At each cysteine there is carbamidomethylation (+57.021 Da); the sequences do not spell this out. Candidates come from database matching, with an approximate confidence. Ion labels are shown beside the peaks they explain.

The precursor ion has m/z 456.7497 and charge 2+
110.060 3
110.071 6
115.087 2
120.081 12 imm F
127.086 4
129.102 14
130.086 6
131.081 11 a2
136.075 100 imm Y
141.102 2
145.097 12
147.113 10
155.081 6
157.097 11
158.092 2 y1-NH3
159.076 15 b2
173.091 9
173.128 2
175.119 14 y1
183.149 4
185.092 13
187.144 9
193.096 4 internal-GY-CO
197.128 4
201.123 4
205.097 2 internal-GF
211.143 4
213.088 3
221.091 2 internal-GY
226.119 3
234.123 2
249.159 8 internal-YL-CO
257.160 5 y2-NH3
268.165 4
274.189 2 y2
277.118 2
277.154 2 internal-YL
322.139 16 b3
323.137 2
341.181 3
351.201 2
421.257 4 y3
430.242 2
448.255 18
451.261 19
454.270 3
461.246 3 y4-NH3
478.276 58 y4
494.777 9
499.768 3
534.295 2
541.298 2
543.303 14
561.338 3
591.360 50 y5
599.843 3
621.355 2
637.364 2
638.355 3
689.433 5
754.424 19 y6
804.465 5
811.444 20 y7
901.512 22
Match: TGYLGFVR - 99%
Modified residues: none | Calculated monoisotopic mass: 911.4865 Da | Mass error: -1.8 ppm | Matched intensity: 57% | Bond coverage: 7 of 7 | Measured neutral mass: 911.485 Da | Residues whose order the peaks leave open: none
Further peaks fit a co-eluting peptide: ATLPSPDKLPGFK/3 at m/z 457.59, with 147.11 [y1] | 173.09 [b2] | 351.20 [y3] | 448.26 [y4] | 561.34 [y5] | 689.43 [y6] | 804.47 [y7] | 901.51 [y8]

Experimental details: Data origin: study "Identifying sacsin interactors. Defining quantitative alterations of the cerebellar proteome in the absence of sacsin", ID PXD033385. Organisms in this study: Homo sapiens and Mus musculus. Sample details: strain: C57BL/6; material: cerebellum; genotype: wild type; extract: whole tissue lysate (8 M urea); method: Orbitrap Exploris 480. Proteins were digested with trypsin. Fragmentation was done with HCD.